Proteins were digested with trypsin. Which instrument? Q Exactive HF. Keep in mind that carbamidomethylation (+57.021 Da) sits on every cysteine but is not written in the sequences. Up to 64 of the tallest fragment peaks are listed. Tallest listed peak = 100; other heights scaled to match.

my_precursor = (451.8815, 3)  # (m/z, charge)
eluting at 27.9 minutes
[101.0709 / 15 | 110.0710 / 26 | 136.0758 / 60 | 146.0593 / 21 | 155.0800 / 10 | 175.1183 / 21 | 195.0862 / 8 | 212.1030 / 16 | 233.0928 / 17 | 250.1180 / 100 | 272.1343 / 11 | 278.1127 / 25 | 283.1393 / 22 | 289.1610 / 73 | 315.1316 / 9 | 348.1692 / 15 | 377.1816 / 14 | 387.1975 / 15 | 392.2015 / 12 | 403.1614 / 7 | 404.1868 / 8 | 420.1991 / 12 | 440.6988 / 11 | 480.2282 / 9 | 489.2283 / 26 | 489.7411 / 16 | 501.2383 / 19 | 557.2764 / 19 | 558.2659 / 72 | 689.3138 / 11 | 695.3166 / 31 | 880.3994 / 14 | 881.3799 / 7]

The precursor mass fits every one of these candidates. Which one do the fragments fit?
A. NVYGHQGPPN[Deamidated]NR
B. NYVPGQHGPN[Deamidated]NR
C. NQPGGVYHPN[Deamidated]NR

Option B, NYVPGQHGPN[Deamidated]NR. How many b and y ions match? 6 for A, 12 for B and 4 for C.

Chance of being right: 98%
Fragment annotation:
101.0709	imm(Q)
110.0710	imm(H)
136.0758	imm(Y)
155.0800	int. PG
175.1183	y1+
195.0862	int. HG
250.1180	a2+
272.1343	y2-NH3+
278.1127	b2+
283.1393	int. PGQ
289.1610	y2+
348.1692	y6++
377.1816	b3+
404.1868	y3+
420.1991	int. PGQH
440.6988	y8++
489.2283	y9++
501.2383	y4+
558.2659	y5+
695.3166	y6+
880.3994	y8+